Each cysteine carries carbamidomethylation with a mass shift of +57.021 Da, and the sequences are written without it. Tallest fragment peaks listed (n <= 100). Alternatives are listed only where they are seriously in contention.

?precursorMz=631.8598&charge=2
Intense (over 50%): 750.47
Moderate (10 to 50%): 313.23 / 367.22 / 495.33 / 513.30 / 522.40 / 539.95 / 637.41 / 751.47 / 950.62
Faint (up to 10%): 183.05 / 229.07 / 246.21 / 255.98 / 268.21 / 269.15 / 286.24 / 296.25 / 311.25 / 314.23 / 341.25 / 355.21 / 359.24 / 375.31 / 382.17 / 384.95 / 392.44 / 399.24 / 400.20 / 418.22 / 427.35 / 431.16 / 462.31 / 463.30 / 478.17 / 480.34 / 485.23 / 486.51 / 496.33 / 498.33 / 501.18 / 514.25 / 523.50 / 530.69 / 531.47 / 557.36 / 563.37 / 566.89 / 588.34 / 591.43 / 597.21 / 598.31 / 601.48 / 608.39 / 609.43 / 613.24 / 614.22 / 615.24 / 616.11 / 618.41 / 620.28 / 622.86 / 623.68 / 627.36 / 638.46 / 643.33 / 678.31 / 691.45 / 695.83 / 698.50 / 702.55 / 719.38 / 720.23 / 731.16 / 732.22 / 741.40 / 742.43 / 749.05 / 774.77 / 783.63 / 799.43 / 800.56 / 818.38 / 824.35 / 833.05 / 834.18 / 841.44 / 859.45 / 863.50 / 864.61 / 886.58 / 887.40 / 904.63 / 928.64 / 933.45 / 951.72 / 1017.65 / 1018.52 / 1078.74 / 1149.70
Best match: IAQSIIDYIAR
Chance of being right: 99%
Formula: C57H95N15O17; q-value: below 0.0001; Taxon: Cutibacterium granulosum
Assignments: 246.21 y2 | 296.25 b3-NH3 | 313.23 b3 | 359.24 y3 | 382.17 b4-H2O | 400.20 b4 | 495.33 b5-H2O | 513.30 b5 | 514.25 b5 13C | 522.40 y4 | 523.50 y4 13C | 539.95 y9 2+ | 608.39 b6-H2O | 622.86 parent-H2O 2+ | 637.41 y5 | 638.46 y5 13C | 741.40 b7 | 750.47 y6 | 751.47 y6 13C | 863.50 y7 | 864.61 y7 13C | 887.40 b8-NH3 | 904.63 b8 | 950.62 y8 | 951.72 y8 13C | 1017.65 b9 | 1018.52 b9 13C | 1078.74 y9

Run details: The sample under study is from Cutibacterium granulosum DSM 20700. Peptides were generated by digestion with trypsin. MS instrument: Orbitrap Fusion Lumos | fragmentation: CID. Fragment m/z values are accurate only to about 0.5.